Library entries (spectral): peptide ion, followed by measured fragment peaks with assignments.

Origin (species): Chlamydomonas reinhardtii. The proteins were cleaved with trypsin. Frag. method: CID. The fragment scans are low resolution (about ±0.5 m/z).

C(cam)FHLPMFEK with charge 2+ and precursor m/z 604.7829
280.30 / 0.111
290.30 / 0.115
328.47 / 0.117
401.35 / 0.207
410.24 / 0.123
445.30 / 0.288 b3
451.54 / 0.530 y7++
482.50 / 0.177
490.47 / 0.123
491.32 / 0.123
492.36 / 0.134
514.41 / 0.151
524.95 / 0.122 y8++
530.36 / 0.126
531.52 / 0.124
534.39 / 0.152
538.12 / 0.147
541.13 / 0.173
555.64 / 0.239
556.34 / 0.204
558.30 / 0.324 b4
559.32 / 0.214
560.43 / 0.113
567.56 / 0.222
570.35 / 0.130
572.97 / 0.125
574.01 / 0.129
577.42 / 0.235
586.56 / 0.202
587.46 / 1.000
588.43 / 0.390
590.79 / 0.120
591.57 / 0.194
592.73 / 0.147
593.45 / 0.202
595.70 / 0.426 parent-H2O++
596.32 / 0.641
596.97 / 0.439
620.07 / 0.339
640.27 / 0.483
640.99 / 0.938
642.04 / 0.123
651.39 / 0.793 y5
652.37 / 0.265 y5 M+1
664.40 / 0.126
665.49 / 0.128
684.31 / 0.172
687.63 / 0.166
697.47 / 0.667
720.68 / 0.404
726.69 / 0.335
732.65 / 0.173
752.43 / 0.143
764.40 / 0.359 y6
765.41 / 0.164 y6 M+1
786.50 / 0.159 b6
787.46 / 0.129
806.54 / 0.181
808.97 / 0.136
834.67 / 0.125
835.55 / 0.204
901.48 / 0.339 y7
902.45 / 0.136 y7 M+1
1062.50 / 0.156 b8
Reliability: 99%

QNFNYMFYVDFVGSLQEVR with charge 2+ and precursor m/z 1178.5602
406.26 / 0.049
517.26 / 0.052
616.30 / 0.058
650.23 / 0.156 b5-NH3
651.25 / 0.065 b5-NH3 M+1
729.36 / 0.056
731.43 / 0.063 y6
781.36 / 0.058 b6-NH3
786.41 / 0.110
788.41 / 0.296 y7
789.43 / 0.159 y7 M+1
887.55 / 0.094 y8
888.61 / 0.054 y8 M+1
926.54 / 0.080
928.48 / 0.083 b7-NH3
929.45 / 0.072
1034.63 / 0.101 y9
1035.57 / 0.088
1074.26 / 0.051
1091.61 / 0.063 b8-NH3
1092.53 / 0.059
1106.07 / 0.052
1126.62 / 0.129
1127.57 / 0.071
1131.71 / 0.054 y10-H2O
1133.98 / 0.060
1137.53 / 0.049
1149.62 / 0.243 y10
1150.66 / 0.214 y10 M+1
1151.67 / 0.101
1157.73 / 0.056
1159.55 / 0.050
1160.80 / 0.076
1161.78 / 0.189
1164.74 / 0.055
1191.66 / 0.051
1223.54 / 0.061
1229.58 / 0.066
1248.70 / 0.146 y11
1249.74 / 0.143 y11 M+1
1250.83 / 0.080
1254.84 / 0.077
1263.66 / 0.117
1264.70 / 0.053
1293.41 / 0.050
1294.84 / 0.048
1304.65 / 0.050 b10-H2O
1305.65 / 0.058 b10-NH3
1411.74 / 0.187 y12
1412.76 / 0.271
1413.80 / 0.107
1459.78 / 1.000
1460.82 / 0.438
1551.73 / 0.056 b12-NH3
1552.65 / 0.061 b12-NH3 M+1
1558.86 / 0.097 y13
1559.85 / 0.171
1560.82 / 0.072
1568.70 / 0.057 b12
1569.67 / 0.099
1629.85 / 0.111
1689.84 / 0.057 y14
1690.81 / 0.126
1691.90 / 0.080
Reliability: 99%